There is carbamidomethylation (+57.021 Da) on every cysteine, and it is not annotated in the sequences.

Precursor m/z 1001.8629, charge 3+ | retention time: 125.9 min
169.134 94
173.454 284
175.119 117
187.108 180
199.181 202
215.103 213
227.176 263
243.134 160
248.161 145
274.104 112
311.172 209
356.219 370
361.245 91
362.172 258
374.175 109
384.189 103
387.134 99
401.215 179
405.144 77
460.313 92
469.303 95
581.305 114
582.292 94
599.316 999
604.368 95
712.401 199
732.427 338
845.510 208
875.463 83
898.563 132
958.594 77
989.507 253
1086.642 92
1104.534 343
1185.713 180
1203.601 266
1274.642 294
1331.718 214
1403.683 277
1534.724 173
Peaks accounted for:
* 248.161 = y2 +TK
* 361.245 = y3 +I
* 460.313 = y4 +V
* 604.368 = y6 +GS
* 732.427 = y8 +GA
* 845.510 = y9 +I
* 958.594 = y10 +L
* 1331.718 = y14
* 215.103 = b2 +DV
* 362.172 = b3 +F
* 187.108 = a2
* 311.172 = PVN internal
Top candidate: DVFIGSDTMLVAPVNIGDNSLIGAGSVITK (prob. 90%)
Elemental formula: C132H219N33O44S
Monoisotopic mass: 3002.5634 Da
Error: +1.1 ppm
Explained intensity: 27%
Cleavages seen: 10 of 29
Organism: Fusobacterium nucleatum
Stretches of unproven order: D1-V2, I4-I16, G17-S20, G23-A24, G25-S26, T29-K30
Likely co-fragmented peptide: ILELMEAVDNYIPTPER (2+), giving y1 175.119, b2 227.176, b3 356.219, y3 401.215, b4 469.303, y5 599.316, y6 712.401, y7 875.463, y8 989.507, y9 1104.534, y10 1203.601, y11 1274.642, y12 1403.683, y13 1534.724

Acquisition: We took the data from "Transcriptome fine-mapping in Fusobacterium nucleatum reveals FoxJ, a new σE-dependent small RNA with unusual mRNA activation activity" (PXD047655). The sample was sourced from Fusobacterium nucleatum subsp. nucleatum ATCC 23726. Experimental condition: strain: ATCC 23726; material: cells; genome: NZ_CP028109.1. Digested with trypsin. These are HCD spectra acquired on Orbitrap Fusion.